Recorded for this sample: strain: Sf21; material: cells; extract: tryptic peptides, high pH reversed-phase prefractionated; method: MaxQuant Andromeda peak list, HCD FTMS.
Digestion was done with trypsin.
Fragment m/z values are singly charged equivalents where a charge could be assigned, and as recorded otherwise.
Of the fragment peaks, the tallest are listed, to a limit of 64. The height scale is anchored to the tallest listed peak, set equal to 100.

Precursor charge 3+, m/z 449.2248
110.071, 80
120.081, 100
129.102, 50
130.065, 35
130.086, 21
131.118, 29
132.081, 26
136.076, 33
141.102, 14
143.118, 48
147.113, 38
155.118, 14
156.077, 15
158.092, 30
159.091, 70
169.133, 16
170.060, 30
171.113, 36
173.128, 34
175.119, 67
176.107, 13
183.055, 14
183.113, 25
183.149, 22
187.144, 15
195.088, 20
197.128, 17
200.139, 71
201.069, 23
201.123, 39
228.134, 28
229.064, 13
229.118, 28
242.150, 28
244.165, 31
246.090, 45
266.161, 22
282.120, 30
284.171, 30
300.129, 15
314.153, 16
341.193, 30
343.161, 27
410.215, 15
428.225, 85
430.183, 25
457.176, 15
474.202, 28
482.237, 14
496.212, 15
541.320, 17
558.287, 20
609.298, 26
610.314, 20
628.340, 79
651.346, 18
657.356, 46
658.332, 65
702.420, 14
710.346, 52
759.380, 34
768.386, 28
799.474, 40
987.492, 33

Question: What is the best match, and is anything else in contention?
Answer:
#1 MNIDLMSISGHK, 0.99

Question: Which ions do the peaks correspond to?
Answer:
y4: 428.225
imm. H: 110.071
y6: 628.340
y1-H2O: 129.102
b2: 246.090
y1: 147.113
y7: 759.380
y9: 987.492
y3: 341.193
internal SGH: 282.120
y2: 284.171
b4: 474.202
internal NID: 343.161
y2-H2O: 266.161
y1-NH3: 130.086
b4-NH3: 457.176
y4-H2O: 410.215
b2-NH3: 229.064

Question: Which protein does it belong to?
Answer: cysteine desulfurase (LOC118273453, A0A2H1VZL4, Spodoptera frugiperda), residues 246 to 257; the same sequence is also encoded elsewhere (other genes: 1).

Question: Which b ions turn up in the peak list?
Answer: b2 and b4.

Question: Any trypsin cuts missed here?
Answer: The peptide contains none.